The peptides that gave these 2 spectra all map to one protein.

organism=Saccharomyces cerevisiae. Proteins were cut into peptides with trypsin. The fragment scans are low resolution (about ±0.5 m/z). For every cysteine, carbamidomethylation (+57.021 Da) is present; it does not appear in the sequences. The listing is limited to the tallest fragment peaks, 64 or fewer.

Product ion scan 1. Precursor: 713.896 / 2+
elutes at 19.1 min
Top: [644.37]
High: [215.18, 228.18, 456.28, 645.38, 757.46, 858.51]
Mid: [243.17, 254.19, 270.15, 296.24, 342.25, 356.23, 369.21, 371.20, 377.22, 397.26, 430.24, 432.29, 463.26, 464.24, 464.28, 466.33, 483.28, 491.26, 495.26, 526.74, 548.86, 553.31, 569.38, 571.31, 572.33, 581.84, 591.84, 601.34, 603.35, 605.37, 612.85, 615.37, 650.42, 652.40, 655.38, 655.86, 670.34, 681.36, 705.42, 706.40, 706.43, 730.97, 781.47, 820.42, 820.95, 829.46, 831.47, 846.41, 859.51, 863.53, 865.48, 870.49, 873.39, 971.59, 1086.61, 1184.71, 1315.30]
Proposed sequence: EIVNLTLPDGTVR (firm, 99%)
Peak annotations: 215.18 a(2), 243.17 b(2), 342.25 b(3), 432.29 y(4), 456.28 b(4), 569.38 b(5), 644.37 y(6), 645.38 y(6) isotope, 652.40 b(6)-H2O, 670.34 b(6), 757.46 y(7), 858.51 y(8), 859.51 y(8) isotope, 863.53 b(8)-NH3, 971.59 y(9), 1184.71 y(11)

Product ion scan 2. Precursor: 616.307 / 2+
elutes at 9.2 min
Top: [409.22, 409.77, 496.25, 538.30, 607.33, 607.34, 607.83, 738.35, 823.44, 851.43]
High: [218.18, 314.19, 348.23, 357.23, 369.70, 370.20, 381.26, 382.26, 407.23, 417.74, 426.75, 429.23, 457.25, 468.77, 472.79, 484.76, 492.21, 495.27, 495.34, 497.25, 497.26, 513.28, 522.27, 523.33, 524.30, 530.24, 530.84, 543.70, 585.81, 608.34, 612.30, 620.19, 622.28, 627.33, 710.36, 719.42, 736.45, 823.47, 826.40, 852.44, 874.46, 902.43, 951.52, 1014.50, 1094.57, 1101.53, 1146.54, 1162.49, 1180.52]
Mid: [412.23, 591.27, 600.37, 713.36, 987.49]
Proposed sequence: HGDVSNQLYAK (firm, 99%)
Peak annotations: 218.18 y(2), 369.70 b(7)++, 381.26 y(3), 409.22 b(4), 412.23 y(7)++, 496.25 b(5), 607.34 p-H2O++, 622.28 y(5), 710.36 a(7), 719.42 y(6)-NH3, 736.45 y(6), 738.35 b(7), 823.44 y(7), 851.43 b(8), 852.44 b(8) isotope, 1014.50 b(9), 1094.57 y(10)

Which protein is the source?
V-type proton ATPase subunit B (VMA2, P16140).

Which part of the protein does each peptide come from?
EIVNLTLPDGTVR (51-63), HGDVSNQLYAK (396-406).

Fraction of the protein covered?
5% (24 of 517 residues).